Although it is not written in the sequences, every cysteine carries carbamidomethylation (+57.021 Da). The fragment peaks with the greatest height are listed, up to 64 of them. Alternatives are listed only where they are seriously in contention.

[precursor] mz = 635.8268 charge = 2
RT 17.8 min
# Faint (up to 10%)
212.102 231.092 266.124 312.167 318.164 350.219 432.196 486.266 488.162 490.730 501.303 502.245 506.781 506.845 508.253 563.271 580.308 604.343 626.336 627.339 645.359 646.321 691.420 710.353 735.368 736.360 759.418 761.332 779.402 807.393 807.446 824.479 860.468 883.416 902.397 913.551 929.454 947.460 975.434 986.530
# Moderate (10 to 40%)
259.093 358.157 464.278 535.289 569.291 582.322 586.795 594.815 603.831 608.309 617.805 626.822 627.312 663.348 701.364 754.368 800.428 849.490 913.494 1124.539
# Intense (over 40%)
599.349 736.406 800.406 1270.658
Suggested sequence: EEVIHQAGM[+15.9949]LK - 99%
Modified residues: oxidation on M9
Matched intensity: 47%
Bonds covered: 7 of 10
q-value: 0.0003
Residues the ladder does not order: G8-L10
Peak labels:
535.289 → y5
663.348 → y6
800.406 → y7
913.494 → y8
506.781 → y9++
259.093 → b2
358.157 → b3
608.309 → b5
736.360 → b6
807.393 → b7
1124.539 → b10
599.349 → y6-CH4SO
646.321 → y6-NH3
736.406 → y7-CH4SO
849.490 → y8-CH4SO
947.460 → b9-CH4SO
580.308 → a5
779.402 → a7
626.822 → parent-H2O++
627.312 → parent-NH3++
350.219 → VIH internal

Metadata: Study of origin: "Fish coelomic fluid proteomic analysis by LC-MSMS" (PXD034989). Enzyme used for proteolysis: trypsin. Mass spectrometer used: timsTOF Pro.